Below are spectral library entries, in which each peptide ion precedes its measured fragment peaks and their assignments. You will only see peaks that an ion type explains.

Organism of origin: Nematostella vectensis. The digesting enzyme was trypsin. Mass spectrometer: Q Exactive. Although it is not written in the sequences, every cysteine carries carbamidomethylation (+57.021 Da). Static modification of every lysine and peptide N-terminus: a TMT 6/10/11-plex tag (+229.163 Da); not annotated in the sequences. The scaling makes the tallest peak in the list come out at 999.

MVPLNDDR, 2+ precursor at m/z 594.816
112.087 85 R-NH3 immonium
157.108 21 y1-H2O
158.092 110 y1-NH3
175.118 919 y1
183.148 46 PL-CO internal
202.082 13 ND-CO internal
211.143 39 PL internal
230.076 29 ND internal
272.134 18 y2-H2O
273.118 95 y2-NH3
290.145 999 y2
325.185 49 PLN internal
333.214 183 a1
345.103 18 NDD internal
388.144 28 y3-NH3
405.171 29 y3
432.282 162 a2
440.212 75 PLND internal
460.277 689 b2
502.187 35 y4-NH3
519.214 15 y4
555.239 49 PLNDD internal
557.329 65 b3
632.298 14 y5
642.418 33 a4
670.413 104 b4
712.323 61 y6-NH3
729.349 240 y6
756.461 14 a5
784.455 33 b5
811.392 13 y7-NH3
828.417 102 y7
899.482 196 b6
1014.514 66 b7
Match probability: 0.99

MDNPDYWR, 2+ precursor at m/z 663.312
112.087 133 R-NH3 immonium
136.075 436 Y immonium
158.092 175 y1-NH3
159.091 545 W immonium
175.119 929 y1
213.086 104 PD internal
230.076 51 DN internal
230.170 873 cleaved tag
322.154 114 YW-CO internal
333.214 89 a1
344.171 181 y2-NH3
350.147 66 YW internal
361.209 100 b1
376.147 55 PDY internal
476.237 573 b2
507.234 84 y3-NH3
524.261 999 y3
562.282 59 a3
590.279 380 b3
687.325 57 b4
719.307 50 y5-NH3
736.338 128 y5
802.355 857 b5
833.352 85 y6-NH3
850.382 488 y6
937.427 100 a6
965.418 298 b6
Match probability: 0.99

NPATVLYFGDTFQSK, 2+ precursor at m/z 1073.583
120.081 130 F immonium
136.075 65 Y immonium
230.169 980 cleaved tag
270.144 129 PAT internal
316.217 202 a1
344.212 999 b1
369.212 94 PATV internal
376.274 294 y1
441.263 97 b2
463.306 276 y2
482.296 68 PATVL internal
512.302 214 b3
591.364 170 y3
595.339 90 b4-H2O
613.349 366 b4
684.425 80 a5
694.403 138 b5-H2O
712.416 312 b5
738.431 83 y4
825.501 344 b6
839.480 347 y5
954.507 68 y6
988.560 124 b7
1011.524 283 y7
1065.054 105 p-NH3 2+
1158.592 305 y8
1321.661 311 y9
1434.731 197 y10
1533.794 105 y11
1634.849 119 y12
1802.951 192 y14
Match probability: 0.99